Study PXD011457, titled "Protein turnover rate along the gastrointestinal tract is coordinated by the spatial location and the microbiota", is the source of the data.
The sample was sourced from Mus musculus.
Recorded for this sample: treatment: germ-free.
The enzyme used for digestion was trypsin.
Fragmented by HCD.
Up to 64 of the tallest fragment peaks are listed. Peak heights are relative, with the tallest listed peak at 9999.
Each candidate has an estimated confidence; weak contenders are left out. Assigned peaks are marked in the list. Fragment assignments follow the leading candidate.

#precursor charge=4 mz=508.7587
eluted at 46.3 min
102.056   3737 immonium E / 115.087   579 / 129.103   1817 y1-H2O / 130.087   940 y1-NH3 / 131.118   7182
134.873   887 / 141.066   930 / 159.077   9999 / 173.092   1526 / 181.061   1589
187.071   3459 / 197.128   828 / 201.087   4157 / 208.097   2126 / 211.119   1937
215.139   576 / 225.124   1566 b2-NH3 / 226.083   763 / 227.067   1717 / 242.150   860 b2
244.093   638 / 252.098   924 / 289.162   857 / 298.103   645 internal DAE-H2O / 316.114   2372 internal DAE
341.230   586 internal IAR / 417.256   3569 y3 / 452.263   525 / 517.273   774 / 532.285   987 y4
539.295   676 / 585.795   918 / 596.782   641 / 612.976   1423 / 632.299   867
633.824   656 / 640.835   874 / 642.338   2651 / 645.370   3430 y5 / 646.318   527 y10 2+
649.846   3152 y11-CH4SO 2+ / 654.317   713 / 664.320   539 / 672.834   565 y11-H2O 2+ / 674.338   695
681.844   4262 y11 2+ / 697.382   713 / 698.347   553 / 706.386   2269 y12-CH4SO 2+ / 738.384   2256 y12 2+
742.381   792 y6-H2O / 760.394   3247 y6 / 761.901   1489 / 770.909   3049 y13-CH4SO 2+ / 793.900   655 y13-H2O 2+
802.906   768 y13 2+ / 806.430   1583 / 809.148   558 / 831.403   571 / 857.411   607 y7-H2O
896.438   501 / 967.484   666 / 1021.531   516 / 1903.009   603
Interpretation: LQDAEIARLM(ox)DDLDRNK
Conf.: confident, 99%
Molecular formula: C83H142N26O31S; Calculated mass: 2031.0055 Da; Cleavages seen: 9 of 16; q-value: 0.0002; From protein: Protein S100-A6 (S100a6, P14069); Species: Mus musculus; Neutral mass: 2031.006 Da